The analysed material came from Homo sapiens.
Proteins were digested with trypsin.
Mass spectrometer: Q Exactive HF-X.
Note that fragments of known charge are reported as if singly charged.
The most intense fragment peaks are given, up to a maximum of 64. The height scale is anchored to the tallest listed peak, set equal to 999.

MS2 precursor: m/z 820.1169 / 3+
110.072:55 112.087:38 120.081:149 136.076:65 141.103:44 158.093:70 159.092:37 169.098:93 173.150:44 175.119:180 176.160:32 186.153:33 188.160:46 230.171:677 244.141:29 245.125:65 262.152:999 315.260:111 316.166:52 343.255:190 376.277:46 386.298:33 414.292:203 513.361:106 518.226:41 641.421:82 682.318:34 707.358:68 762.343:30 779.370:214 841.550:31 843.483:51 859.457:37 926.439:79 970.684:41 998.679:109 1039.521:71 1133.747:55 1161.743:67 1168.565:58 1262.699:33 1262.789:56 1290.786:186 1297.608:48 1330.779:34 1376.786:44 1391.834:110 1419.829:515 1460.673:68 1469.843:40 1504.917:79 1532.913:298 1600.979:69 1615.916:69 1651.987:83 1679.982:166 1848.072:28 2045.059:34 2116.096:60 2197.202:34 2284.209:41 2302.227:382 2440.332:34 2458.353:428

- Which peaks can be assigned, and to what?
  - y1 +R, 175.12
- y2 +S, 262.15
- y6, 682.32
- y7 +P, 779.37
- y8 +F, 926.44
- y9 +L, 1039.52
- y10 +E, 1168.57
- y11 +E, 1297.61
- y12 +Y, 1460.67
- y15 +VQK[TMT6plex], 2045.06
- y16 +A, 2116.10
- b1 +[TMT6plex]-L, 343.26
- b2 +A, 414.29
- b3 +V, 513.36
- b4 +Q, 641.42
- b5 +K[TMT6plex], 998.68
- b6 +Y, 1161.74
- b7 +E, 1290.79
- b8 +E, 1419.83
- b9 +L, 1532.91
- b10 +F, 1679.98
- b12 +PA, 1848.07
- b15 +FSD, 2197.20
- y1-17, 158.09
- y2-18, 244.14
- y2-17, 245.13
- y7-17, 762.34
- a1, 315.26
- a2, 386.30
- a5, 970.68
- a6, 1133.75
- a7, 1262.79
- a8, 1391.83
- a9, 1504.92
- a10, 1651.99
- precursor, 2458.35
- internal-PA-28, 141.10
- internal-PA, 169.10
- internal-FPA, 316.17
- internal-PAFSD, 518.23
- immonium R-17, 112.09
- immonium F, 120.08
- immonium Y, 136.08
- intact tag, 230.17

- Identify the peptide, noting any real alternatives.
  1. [TMT6plex]-LAVQK[TMT6plex]YEELFPAFSDSR, 0.99

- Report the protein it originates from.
  Alpha-soluble NSF attachment protein (NAPA, P54920), residues 223 to 239.

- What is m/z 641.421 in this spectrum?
  That peak, m/z 641.421, is b4: the first 4 residues (LAVQ), charge 1+.

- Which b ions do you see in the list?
  b1, b2, b3, b4, b5, b6, b7, b8, b9, b10, b12 and b15.

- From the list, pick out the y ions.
  y1, y2, y6, y7, y8, y9, y10, y11, y12, y15 and y16.